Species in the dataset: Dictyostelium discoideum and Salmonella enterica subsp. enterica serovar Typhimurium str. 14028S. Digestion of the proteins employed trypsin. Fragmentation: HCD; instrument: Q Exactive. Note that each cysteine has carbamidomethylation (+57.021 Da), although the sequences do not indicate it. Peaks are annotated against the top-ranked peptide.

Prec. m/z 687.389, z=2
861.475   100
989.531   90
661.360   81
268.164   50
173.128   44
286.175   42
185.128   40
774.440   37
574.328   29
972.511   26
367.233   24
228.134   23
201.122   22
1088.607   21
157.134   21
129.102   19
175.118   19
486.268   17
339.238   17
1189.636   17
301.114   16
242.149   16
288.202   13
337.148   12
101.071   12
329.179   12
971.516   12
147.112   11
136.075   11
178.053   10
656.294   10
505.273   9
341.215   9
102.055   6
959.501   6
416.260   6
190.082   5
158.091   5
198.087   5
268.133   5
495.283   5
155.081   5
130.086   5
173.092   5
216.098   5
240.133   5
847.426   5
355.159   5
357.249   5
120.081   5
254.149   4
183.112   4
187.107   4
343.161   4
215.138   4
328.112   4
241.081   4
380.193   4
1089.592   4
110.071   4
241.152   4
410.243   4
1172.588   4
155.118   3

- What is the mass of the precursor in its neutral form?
  The m/z less the proton mass (1.00728), all multiplied by 2, is 1372.763 Da.

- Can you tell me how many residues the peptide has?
  The peptide has 14 residues.

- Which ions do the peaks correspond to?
    175.118 y(1) +R
  288.202 y(2) +L
  416.260 y(4) +GA
  574.328 y(6) +GT
  661.360 y(7) +S
  774.440 y(8) +I
  861.475 y(9) +S
  989.531 y(10) +Q
  1088.607 y(11) +V
  185.128 b(2) +IA
  286.175 b(3) +T
  158.091 y(1)-NH3
  971.516 y(10)-H2O
  972.511 y(10)-NH3
  486.268 y(10)-H2O++
  268.164 b(3)-H2O
  367.233 b(4)-H2O
  157.134 a(2)
  155.081 internal AT-H2O
  173.092 internal AT
  173.128 internal TV-CO
  183.112 internal TV-H2O
  198.087 internal QS-H2O
  201.122 internal TV
  216.098 internal QS
  228.134 internal VQ
  242.149 internal GAL
  329.179 internal TVQ
  101.071 immonium Q

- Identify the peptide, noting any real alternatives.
  - IATVQSISGTGALR: 99%